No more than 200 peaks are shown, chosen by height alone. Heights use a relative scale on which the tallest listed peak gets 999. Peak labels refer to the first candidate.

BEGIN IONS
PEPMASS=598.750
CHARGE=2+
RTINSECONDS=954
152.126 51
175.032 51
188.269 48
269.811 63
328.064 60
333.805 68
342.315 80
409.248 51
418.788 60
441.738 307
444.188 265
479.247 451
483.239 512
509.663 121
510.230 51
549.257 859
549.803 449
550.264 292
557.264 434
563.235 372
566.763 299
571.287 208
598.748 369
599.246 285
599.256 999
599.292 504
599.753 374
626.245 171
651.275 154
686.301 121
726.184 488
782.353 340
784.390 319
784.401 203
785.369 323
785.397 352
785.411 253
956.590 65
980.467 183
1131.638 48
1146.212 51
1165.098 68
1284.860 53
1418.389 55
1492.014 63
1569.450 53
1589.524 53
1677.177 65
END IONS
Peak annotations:
563.235 y8^2
571.287 y4
598.748 p^2
599.246 p^2 iso1
686.301 y5
785.369 y6
Assignment: APY[Phospho]VDHQMR, probability 90%
Modified residues: phosphorylation on Y3 | Chemical formula: C48H74N15O17PS | Cleavages seen: 4 of 8 | Source protein: Centrosome-associated protein ALMS1 (ALMS1, Q8TCU4) | Position in protein: 2935-2943 | Organism: Homo sapiens | Neutral mass: 1195.485 Da

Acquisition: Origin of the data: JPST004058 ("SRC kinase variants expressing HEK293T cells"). Organism of origin: Homo sapiens. Sample conditions: strain: HEK293T; material: cell lysate; extract: TiO2 phosphopeptide enrichment. The peptides come from proteins digested with trypsin.